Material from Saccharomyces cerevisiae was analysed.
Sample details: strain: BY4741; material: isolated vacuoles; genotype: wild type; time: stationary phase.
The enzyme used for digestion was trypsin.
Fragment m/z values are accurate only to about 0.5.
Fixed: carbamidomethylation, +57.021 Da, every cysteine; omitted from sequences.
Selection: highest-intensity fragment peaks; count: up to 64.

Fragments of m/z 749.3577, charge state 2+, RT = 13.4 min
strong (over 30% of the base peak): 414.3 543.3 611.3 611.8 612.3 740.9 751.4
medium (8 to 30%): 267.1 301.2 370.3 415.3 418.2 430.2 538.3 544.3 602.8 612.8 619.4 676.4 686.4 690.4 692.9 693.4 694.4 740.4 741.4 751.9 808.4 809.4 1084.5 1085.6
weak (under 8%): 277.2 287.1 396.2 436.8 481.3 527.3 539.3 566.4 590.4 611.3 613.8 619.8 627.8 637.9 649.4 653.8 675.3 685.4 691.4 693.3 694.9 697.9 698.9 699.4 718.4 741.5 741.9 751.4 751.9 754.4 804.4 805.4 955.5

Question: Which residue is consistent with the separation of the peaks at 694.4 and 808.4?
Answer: Gap of 114.0 observed, consistent with residue mass 114.0 for asparagine (N).

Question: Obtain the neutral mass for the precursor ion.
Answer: Neutral mass: 1496.701 Da; formula: (m/z − 1.00728) × 2.

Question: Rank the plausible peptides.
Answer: LYHEFNYIRDQ, probability 99%

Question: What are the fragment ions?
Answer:
  418.2 y3
  694.4 y5
  808.4 y6
  955.5 y7
  1084.5 y8
  611.3 y9++
  692.9 y10++
  277.2 b2
  414.3 b3
  543.3 b4
  690.4 b5
  804.4 b6
  396.2 b3-H2O
  676.4 y5-H2O or b10++
  740.4 p-H2O++
  415.3 b3 isotope
  544.3 b4 isotope
  691.4 b5 isotope
  809.4 y6 isotope

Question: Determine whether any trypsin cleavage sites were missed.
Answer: 1 found, after R9.

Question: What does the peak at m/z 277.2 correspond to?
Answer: The peak at m/z 277.2 is assigned to b2, which represents the first 2 residues (LY), charge 1+.

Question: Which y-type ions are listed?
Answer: y3, y5, y6, y7, y8, y9 and y10.

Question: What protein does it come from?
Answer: V-type proton ATPase subunit d (VMA6, P32366), residues 76 to 86.